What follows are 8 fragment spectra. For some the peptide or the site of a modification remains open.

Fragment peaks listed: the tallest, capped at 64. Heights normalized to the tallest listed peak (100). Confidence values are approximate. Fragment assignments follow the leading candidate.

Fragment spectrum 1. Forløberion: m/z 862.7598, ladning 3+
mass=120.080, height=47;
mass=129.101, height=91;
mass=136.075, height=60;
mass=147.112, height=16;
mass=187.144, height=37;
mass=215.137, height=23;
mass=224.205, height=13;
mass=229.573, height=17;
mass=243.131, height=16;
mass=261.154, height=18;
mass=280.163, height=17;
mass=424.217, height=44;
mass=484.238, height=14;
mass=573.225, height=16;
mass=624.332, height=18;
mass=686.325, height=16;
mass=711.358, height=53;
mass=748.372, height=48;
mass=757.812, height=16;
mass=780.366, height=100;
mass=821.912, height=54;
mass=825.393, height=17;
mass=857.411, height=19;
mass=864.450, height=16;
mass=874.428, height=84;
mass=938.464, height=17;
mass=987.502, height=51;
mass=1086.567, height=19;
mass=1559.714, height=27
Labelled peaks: y1 (147.112) | y2 (261.154) | y3 (424.217) | y5 (624.332) | y6 (711.358) | y7 (874.428) | y8 (987.502) | y9 (1086.567) | y14 (1559.714) | y14^2 (780.366) | b2 (215.137) | y1-H2O (129.101) | y7-NH3 (857.411) | y14-CH4SO^2 (748.372) | b8-H2O (825.393) | b9-H2O (938.464) | a2 (187.144) | internal PN[Deamidated]GGM[Oxidation]V (573.225) | Y immonium (136.075)
Sequence: TLLDESPSIAPN[Deamidated]GGM[Oxidation]VIYSSIYNK, probability 0.90
Formula: C114H180N26O40S | Explained intensity: 77% | Precursor neutral mass: 2585.258 Da

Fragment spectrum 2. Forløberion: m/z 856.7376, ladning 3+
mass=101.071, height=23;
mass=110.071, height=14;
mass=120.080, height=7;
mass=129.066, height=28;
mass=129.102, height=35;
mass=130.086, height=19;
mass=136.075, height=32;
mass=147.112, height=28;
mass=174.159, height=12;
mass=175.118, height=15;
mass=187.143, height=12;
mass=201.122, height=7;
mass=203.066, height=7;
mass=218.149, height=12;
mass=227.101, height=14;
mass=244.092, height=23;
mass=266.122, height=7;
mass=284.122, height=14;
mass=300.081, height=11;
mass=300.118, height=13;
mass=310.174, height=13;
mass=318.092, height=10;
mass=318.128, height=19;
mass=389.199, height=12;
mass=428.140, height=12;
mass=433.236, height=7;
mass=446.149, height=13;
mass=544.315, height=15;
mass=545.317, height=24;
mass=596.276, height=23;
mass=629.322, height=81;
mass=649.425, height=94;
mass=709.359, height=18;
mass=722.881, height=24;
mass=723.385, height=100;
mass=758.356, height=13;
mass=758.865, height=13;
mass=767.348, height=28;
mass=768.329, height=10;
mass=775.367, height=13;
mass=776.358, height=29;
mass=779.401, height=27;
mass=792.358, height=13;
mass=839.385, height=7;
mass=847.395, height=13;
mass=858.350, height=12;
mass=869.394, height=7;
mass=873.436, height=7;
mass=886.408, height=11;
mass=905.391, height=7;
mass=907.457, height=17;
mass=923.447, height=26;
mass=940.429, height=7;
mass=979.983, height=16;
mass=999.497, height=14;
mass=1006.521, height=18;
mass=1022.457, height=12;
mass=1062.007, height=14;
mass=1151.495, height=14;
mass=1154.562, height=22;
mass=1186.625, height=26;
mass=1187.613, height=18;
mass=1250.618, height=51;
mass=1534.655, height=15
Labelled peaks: y1 (147.112) | y2 (218.149) | y4 (433.236) | y7 (779.401) | y8 (907.457) | y9 (1006.521) | y11 (1250.618) | y16^2 (923.447) | y17^2 (979.983) | y20^3 (775.367) | b2 (129.066) | b3 (244.092) | b5 (446.149) | y1-H2O (129.102) | y1-NH3 (130.086) | y2-NH3 (201.122) | b5-H2O (428.140) | a2 (101.071) | internal DSD-H2O (300.081) | internal DSD (318.092) | H immonium (110.071) | F immonium (120.080) | Y immonium (136.075)
Sequence: GADSDYLTTQHQPM[Oxidation]VQAQFSQAK picked at isotope +1, probability 0.95
Formula: C109H167N31O39S | Explained intensity: 35% | Precursor neutral mass: 2567.191 Da (M+1 peak)

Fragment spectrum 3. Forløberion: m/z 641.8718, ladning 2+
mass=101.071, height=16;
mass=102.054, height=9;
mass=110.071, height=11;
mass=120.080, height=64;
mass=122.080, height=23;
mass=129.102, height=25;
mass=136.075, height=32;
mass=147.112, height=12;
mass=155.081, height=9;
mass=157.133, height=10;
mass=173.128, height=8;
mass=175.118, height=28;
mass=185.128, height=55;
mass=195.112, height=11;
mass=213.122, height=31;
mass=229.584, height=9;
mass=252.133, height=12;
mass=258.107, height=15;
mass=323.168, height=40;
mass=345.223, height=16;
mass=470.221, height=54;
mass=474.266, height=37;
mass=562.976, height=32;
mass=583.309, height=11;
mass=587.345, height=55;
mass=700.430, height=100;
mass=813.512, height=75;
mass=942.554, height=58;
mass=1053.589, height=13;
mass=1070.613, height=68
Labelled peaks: y1 (175.118) | y3 (345.223) | y4 (474.266) | y5 (587.345) | y6 (700.430) | y7 (813.512) | y8 (942.554) | y9 (1070.613) | b2 (213.122) | b4 (470.221) | b5 (583.309) | y9-NH3 (1053.589) | b2-H2O (195.112) | b3-H2O (323.168) | a2 (185.128) | internal QE (258.107) | Q immonium (101.071) | E immonium (102.054)
Sequence: [Delta:H(2)C(2)]-VSQEIIIEAVR, probability 0.85; or something unlisted, probability 0.15
Explained intensity: 74% | Precursor neutral mass: 1281.729 Da

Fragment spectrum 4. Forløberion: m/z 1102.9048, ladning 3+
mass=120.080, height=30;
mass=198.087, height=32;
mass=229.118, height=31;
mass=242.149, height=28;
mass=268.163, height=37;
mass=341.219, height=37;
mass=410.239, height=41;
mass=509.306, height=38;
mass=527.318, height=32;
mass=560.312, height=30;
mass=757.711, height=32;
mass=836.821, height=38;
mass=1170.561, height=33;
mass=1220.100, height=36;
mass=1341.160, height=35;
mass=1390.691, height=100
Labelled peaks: y5 (560.312) | y21^2 (1170.561) | y22^2 (1220.100) | y24^2 (1341.160) | y25^2 (1390.691) | b3 (341.219) | b5 (527.318) | b4-H2O (410.239) | b5-H2O (509.306) | internal EV (229.118) | internal LQ (242.149) | F immonium (120.080)
Sequence: VLQSVVIEVAGDDQVTFDKFEAN[Deamidated]QLASLNR, probability 0.40; or VLQSVVIEVAGDDQ[Deamidated]VTFDKFEANQLASLNR, probability 0.05; or VLQSVVIEVAGDDQVTFDKFEANQ[Deamidated]LASLNR, probability 0.05; or something unlisted, probability 0.50
These differ only in where the modification sits.
Precursor neutral mass: 3305.693 Da

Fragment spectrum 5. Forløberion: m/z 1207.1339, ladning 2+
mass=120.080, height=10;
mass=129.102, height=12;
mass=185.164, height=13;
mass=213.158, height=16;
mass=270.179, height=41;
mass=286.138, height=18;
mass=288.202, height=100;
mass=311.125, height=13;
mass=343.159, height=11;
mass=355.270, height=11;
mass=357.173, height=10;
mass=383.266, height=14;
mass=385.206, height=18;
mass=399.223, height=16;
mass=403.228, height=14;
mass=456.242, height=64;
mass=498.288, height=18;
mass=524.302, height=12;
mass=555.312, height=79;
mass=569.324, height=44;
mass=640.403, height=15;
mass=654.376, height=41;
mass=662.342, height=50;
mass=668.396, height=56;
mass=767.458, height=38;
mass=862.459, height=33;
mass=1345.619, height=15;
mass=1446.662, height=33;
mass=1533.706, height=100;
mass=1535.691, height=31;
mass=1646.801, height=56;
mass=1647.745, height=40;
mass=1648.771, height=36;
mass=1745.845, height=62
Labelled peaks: y2 (288.202) | y3 (403.228) | y6 (662.342) | y8 (862.459) | y12 (1345.619) | y13 (1446.662) | y14 (1533.706) | y15 (1646.801) | y16 (1745.845) | b2 (213.158) | b3 (270.179) | b4 (383.266) | b5 (498.288) | b6 (569.324) | b7 (668.396) | b8 (767.458) | a2 (185.164) | a4 (355.270) | internal GID (286.138) | internal GIDA (357.173) | internal VGID (385.206) | internal IDAV (399.223)
Sequence: IVGIDAVVLSTQH[Oxidation]SDSISTADLR, probability 0.70; or something unlisted, probability 0.30
Precursor neutral mass: 2412.253 Da

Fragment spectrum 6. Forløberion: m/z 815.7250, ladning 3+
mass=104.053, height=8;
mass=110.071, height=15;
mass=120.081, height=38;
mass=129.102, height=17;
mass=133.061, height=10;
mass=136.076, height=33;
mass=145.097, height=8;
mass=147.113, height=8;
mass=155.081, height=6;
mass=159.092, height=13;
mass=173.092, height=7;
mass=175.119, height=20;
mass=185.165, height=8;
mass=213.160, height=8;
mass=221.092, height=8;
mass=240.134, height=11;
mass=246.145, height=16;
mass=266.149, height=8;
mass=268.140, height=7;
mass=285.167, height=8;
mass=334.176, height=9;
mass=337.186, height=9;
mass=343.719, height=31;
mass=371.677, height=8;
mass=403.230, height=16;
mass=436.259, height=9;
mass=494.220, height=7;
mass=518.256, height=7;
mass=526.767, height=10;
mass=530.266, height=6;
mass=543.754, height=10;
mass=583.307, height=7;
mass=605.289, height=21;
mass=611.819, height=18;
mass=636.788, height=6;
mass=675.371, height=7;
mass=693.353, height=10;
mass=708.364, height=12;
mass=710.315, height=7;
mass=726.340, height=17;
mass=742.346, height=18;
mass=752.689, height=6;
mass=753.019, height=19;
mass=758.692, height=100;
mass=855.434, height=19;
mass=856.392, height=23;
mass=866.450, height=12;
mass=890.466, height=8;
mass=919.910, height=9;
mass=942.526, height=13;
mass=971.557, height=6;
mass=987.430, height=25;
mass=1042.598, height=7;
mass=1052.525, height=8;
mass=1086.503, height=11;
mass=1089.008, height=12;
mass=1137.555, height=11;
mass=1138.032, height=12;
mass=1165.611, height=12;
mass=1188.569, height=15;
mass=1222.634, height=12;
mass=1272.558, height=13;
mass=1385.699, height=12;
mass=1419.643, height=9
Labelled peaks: y1 (147.113) | y7 (675.371) | y10 (942.526) | y1-H2O (129.102) | M immonium (104.053) | H immonium (110.071)
Sequence: TNHADVILMDMNM[Oxidation]PGIGGLEATK picked at isotope +1, probability 0.15; or TNHADVILM[Oxidation]DMNMPGIGGLEATK picked at isotope +1, probability 0.15; or TNHADVILMDM[Oxidation]NMPGIGGLEATK picked at isotope +1, probability 0.15; or something unlisted, probability 0.55
These differ only in where the modification sits.
Precursor neutral mass: 2444.153 Da (M+1 peak)

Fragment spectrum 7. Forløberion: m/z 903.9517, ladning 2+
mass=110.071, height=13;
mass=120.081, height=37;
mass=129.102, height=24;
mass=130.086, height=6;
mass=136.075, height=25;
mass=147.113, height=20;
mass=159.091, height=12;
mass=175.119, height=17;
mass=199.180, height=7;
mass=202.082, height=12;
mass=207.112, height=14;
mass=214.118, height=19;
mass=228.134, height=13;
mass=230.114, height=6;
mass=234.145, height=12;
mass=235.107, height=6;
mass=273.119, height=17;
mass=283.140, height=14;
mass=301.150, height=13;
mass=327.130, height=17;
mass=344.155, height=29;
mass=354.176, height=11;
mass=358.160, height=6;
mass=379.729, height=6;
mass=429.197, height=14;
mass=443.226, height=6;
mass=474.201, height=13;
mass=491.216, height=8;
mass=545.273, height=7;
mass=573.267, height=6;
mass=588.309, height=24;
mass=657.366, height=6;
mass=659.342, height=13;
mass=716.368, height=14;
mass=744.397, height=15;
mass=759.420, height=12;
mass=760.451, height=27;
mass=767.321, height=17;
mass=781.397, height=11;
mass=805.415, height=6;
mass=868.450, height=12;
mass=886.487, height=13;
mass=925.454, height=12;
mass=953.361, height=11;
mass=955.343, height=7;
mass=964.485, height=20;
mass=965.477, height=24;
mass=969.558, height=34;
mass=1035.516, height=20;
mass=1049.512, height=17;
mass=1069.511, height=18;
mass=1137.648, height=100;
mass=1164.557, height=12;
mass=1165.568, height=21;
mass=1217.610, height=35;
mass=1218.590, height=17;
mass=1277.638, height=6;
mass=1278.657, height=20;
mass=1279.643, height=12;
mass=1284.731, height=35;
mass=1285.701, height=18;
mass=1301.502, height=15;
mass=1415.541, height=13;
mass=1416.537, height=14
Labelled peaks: y1 (175.119) | y6 (657.366) | y7 (744.397) | y9 (964.485) | y10 (1035.516) | y11 (1164.557) | y12 (1277.638) | b3 (358.160) | b4 (429.197) | Y immonium (136.075) | y11 iso1 (1165.568)
Sequence: VEEAVLEAGYSPNSLAR picked at isotope +2, probability 0.90
Formula: C78H125N21O28 | Explained intensity: 15% | Precursor neutral mass: 1805.889 Da (M+2 peak)

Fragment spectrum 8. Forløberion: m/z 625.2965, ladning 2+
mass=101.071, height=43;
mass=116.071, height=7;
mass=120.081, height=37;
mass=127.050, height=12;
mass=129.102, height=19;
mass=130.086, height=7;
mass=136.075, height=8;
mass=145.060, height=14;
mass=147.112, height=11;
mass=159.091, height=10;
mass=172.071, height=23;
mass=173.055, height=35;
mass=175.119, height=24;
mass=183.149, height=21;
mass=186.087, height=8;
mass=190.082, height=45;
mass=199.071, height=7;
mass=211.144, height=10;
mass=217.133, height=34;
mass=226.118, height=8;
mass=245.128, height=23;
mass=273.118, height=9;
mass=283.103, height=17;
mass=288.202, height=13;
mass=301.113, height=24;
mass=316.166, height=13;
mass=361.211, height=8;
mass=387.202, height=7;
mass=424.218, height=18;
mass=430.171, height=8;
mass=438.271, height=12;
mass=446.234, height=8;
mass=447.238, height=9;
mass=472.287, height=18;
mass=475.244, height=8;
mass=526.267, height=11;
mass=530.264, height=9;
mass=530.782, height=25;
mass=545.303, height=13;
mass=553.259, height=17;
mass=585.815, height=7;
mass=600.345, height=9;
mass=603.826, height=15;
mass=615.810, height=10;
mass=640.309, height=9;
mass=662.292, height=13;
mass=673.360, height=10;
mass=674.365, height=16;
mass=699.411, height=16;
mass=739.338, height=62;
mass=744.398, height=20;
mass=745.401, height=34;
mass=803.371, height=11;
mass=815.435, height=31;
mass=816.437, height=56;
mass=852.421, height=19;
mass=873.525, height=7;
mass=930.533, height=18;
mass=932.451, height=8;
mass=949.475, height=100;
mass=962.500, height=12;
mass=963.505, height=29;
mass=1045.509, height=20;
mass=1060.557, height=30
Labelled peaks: y1 (147.112) | y3 (424.218) | y4 (553.259) | y5 (739.338) | y6 (852.421) | y7 (949.475) | y7^2 (475.244) | b2 (173.055) | b3 (301.113) | y1-H2O (129.102) | y1-NH3 (130.086) | y7-NH3 (932.451) | y8-H2O^2 (530.264) | b3-H2O (283.103) | a2 (145.060) | a3 (273.118) | internal WEN (430.171) | internal PIWE (526.267) | internal PIWEN (640.309) | internal PIWENY (803.371) | Q immonium (101.071) | Y immonium (136.075) | W immonium (159.091)
Sequence: N[Deamidated]GQPIWENYK, probability 0.95
Formula: C57H80N14O18 | Explained intensity: 39% | Precursor neutral mass: 1248.578 Da

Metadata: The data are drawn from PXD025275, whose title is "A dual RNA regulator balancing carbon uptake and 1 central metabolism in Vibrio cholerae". Taxonomy: Vibrio cholerae O1 biovar El Tor str. N16961. Co-immunoprecipitation proteomics to identify proteins binding the small protein VcdP in Vibrio cholerae. Wild-type cells carrying an empty vector control or a SPA-tagged VcdP over-expression plasmid were pulled down with anti-FLAG antibody, in three replicates each. The sample: material: cell lysate immunoprecipitate; genotype: wild type with empty vector control; treatment: anti-FLAG pull-down; medium: LB; time: mid-log phase. Digestion enzyme: trypsin. Spectra were acquired by HCD fragmentation; the instrument was Q Exactive Plus.